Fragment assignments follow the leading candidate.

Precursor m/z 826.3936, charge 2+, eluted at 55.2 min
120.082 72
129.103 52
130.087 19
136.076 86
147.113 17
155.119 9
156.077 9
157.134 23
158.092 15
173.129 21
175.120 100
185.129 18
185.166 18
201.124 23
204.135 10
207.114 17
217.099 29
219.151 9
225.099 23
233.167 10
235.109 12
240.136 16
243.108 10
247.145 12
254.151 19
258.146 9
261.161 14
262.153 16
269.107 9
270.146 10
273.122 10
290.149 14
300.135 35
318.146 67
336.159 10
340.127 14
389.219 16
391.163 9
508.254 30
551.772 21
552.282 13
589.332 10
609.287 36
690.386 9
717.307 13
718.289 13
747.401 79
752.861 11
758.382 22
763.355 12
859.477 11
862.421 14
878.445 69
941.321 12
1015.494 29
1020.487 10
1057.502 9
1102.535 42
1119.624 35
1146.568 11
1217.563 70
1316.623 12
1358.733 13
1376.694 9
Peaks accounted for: 120.082 (immonium F); 158.092 (y1-NH3+); 173.129 (int TV-CO); 175.120 (y1+); 201.124 (int TV); 207.114 (a2+); 217.099 (b2-H2O+); 225.099 (int SH); 235.109 (b2+); 269.107 (int HM); 273.122 (y2-NH3+); 290.149 (y2+); 318.146 (b3-H2O+); 336.159 (b3+); 340.127 (int N[Deamidated]SH); 389.219 (y3+); 508.254 (y9++); 551.772 (y10++); 589.332 (y5+); 609.287 (y11++); 690.386 (y6+); 747.401 (y7+); 752.861 (y14++); 878.445 (y8+); 1015.494 (y9+); 1102.535 (y10+); 1217.563 (y11+); 1316.623 (y12+)
Best match: FSTVN[Deamidated]SHMGTSLVDR
How sure: very strong
Alternatives: none
PTMs: deamidation on N5; Formula: C69H110N20O25S; Explained intensity: 58%; Backbone bonds with an ion: 13 of 14; From protein: Putative hydroxylamine oxidoreductase hao (hao, Q1Q7J1); Measured neutral mass: 1650.773 Da; Stretches of unproven order: S11-L12

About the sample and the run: Species listed for the study: Candidatus Kuenenia stuttgartensis and Candidatus Brocadia sapporoensis. Sample conditions: material: enrichment culture biomass. Digested with trypsin. Which instrument and fragmentation? Q Exactive and HCD.